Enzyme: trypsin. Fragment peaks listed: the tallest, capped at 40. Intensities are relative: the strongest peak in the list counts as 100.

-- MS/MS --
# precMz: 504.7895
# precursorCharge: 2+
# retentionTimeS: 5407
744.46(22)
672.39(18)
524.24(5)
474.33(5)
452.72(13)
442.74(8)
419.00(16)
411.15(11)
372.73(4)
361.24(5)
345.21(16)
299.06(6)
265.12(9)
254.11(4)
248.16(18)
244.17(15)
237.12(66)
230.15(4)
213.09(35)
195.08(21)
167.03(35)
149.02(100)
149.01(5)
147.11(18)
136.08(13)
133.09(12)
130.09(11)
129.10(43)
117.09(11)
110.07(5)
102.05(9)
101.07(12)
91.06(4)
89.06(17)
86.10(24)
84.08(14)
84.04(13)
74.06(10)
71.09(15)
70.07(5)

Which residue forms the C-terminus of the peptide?
It is lysine (K).

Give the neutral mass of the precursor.
1007.564 Da, from (m/z − 1.00728) × 2.

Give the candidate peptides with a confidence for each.
TYSAIKPTK
Reliability: 98%

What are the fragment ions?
[(237.12, "a2+"), (129.10, "y1-H2O+"), (86.10, "L/I immonium"), (744.46, "y7+"), (248.16, "y2+"), (147.11, "y1+"), (345.21, "y3+"), (84.08, "K-NH3 immonium"), (136.08, "Y immonium"), (130.09, "y1-NH3+"), (74.06, "a1+"), (265.12, "b2+"), (70.07, "P immonium"), (372.73, "y7++"), (230.15, "y2-H2O+")]

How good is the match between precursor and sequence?
The expected m/z is 504.7898, making the error -0.7 ppm.